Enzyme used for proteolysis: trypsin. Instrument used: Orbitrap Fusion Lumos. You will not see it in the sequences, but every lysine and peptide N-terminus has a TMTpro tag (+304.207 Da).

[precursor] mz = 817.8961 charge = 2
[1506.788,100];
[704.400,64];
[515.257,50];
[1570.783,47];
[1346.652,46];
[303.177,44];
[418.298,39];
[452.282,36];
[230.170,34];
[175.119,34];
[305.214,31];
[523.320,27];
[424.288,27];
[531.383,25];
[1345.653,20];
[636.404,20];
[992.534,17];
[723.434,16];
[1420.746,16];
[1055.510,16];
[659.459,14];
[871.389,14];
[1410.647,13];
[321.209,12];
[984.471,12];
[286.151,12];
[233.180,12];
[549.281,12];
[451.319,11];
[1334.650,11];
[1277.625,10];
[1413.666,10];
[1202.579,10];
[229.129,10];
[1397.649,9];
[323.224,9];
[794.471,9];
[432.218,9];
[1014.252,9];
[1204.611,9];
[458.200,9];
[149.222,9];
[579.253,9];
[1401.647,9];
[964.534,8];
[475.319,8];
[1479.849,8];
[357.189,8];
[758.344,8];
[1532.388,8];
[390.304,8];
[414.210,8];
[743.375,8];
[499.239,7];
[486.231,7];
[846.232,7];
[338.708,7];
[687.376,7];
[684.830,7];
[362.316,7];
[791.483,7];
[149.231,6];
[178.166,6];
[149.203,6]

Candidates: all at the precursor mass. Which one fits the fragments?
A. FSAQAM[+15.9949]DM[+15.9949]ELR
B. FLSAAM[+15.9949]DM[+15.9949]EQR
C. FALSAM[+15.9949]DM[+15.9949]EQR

C, peptide FALSAM[+15.9949]DM[+15.9949]EQR. How many b and y ions match? 2 for A, 7 for B and 9 for C.

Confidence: 0.99
Marked peaks:
175.12: y1
303.18: y2
432.22: y3
579.25: y4
452.28: b1
523.32: b2
636.40: b3
723.43: b4
794.47: b5
286.15: y2-NH3
414.21: y3-H2O
515.26: y4-CH4SO
992.53: b7-CH4SO
424.29: a1
305.21: whole tag